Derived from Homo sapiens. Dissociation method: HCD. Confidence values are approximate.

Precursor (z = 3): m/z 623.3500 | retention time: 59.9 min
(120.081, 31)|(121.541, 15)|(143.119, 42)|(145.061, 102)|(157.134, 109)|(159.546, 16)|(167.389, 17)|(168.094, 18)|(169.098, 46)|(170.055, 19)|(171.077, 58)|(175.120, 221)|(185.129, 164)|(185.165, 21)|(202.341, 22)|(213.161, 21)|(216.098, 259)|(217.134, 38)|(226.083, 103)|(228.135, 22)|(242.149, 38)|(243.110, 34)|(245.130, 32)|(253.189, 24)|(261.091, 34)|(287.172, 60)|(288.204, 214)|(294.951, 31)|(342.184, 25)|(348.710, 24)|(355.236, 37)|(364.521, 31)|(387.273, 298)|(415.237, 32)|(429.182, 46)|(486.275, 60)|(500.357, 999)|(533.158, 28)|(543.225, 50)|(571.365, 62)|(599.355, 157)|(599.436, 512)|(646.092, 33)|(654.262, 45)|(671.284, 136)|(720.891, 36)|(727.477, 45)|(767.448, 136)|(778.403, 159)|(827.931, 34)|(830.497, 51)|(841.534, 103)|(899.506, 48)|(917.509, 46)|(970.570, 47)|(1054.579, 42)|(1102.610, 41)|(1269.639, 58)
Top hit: LALGPFPAMENQVLVIR (good)
Elemental formula: C86H142N22O22S
Intensity explained: 62%
Backbone bonds with an ion: 12 of 16
Source protein: Dual specificity mitogen-activated protein kinase kinase 5 (MAP2K5, Q13163)
Protein's organism: Homo sapiens
Fragment ions:
m/z 120.081: immonium F
m/z 157.134: a2
m/z 169.098: int. PA
m/z 175.120: y1
m/z 185.129: b2
m/z 185.165: int. VL-CO
m/z 213.161: int. VL
m/z 217.134: int. PF-CO
m/z 228.135: int. QV
m/z 242.149: int. ALG
m/z 243.110: int. NQ
m/z 245.130: int. PF
m/z 261.091: int. ME
m/z 288.204: y2
m/z 342.184: int. PFP
m/z 355.236: b4
m/z 387.273: y3
m/z 415.237: int. LGPF
m/z 429.182: int. PAME
m/z 500.357: y4
m/z 543.225: int. PAMEN
m/z 571.365: a6
m/z 599.355: b6
m/z 671.284: int. PAMENQ
m/z 727.477: y6
m/z 767.448: b8
m/z 841.534: y7
m/z 970.570: y8
m/z 1269.639: b12